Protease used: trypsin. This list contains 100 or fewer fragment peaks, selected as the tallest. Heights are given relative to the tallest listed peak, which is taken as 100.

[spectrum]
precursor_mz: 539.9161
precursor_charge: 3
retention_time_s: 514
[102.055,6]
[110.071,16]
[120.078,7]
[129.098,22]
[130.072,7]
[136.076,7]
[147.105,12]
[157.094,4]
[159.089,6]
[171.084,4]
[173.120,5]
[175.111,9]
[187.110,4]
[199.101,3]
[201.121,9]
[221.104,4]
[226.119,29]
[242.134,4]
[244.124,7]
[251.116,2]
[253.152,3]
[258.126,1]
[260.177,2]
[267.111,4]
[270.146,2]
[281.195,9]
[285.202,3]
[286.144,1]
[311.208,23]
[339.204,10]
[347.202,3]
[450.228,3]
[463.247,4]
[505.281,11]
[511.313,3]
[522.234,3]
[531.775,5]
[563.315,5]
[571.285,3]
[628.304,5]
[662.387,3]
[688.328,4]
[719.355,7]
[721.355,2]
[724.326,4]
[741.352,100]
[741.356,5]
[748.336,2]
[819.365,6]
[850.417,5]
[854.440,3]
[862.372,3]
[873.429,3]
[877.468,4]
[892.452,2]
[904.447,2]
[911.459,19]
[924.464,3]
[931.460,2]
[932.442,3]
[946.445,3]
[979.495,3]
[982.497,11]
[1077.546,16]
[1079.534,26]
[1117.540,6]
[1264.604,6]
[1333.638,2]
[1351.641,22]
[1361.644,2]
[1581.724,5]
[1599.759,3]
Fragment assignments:
347.202  y3 +TAR
688.328  y6 +PED
931.460  y8 +SR
1117.540  y9 +W
1264.604  y10 +F
1351.641  y11 +S
267.111  b2 +EH
1333.638  y11-H2O
102.055  a1
110.071  immonium H
159.089  immonium W
Candidates, best first:
- EHSFWSRPEDTAR | 0.50
- anything else | 0.50
Observed mass: 1616.726 Da